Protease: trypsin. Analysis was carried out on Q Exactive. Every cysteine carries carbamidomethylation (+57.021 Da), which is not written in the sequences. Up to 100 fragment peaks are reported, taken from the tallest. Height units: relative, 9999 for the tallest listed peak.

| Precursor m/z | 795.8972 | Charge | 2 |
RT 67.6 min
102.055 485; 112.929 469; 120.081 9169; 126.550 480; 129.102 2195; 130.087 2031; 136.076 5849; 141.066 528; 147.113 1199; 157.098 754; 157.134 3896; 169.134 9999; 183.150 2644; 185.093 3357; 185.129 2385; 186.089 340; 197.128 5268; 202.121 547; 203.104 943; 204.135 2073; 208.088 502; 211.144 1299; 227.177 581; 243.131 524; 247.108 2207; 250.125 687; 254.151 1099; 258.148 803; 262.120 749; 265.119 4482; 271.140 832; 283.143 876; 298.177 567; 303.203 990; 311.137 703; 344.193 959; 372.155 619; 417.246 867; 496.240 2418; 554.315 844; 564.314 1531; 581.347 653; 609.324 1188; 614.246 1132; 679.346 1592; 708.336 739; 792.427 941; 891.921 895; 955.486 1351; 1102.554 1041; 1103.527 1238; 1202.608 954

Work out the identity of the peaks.
y1 +K	147.113
y2 +G	204.135
y3 +V	303.203
y4 +N	417.246
y5 +F	564.314
y6 +D	679.346
y7 +L	792.427
y8 +Y	955.486
y9 +F	1102.554
y1-H2O	129.102
y1-NH3	130.087
b3-H2O	372.155
a1	102.055
a2	265.119
internal NVG	271.140
immonium F	120.081
immonium Y	136.076

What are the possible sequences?
* EYPVFYLDFNVGK, 0.99

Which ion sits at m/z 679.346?
The ion y6 accounts for m/z 679.346: the last 6 residues (DFNVGK), charge 1+.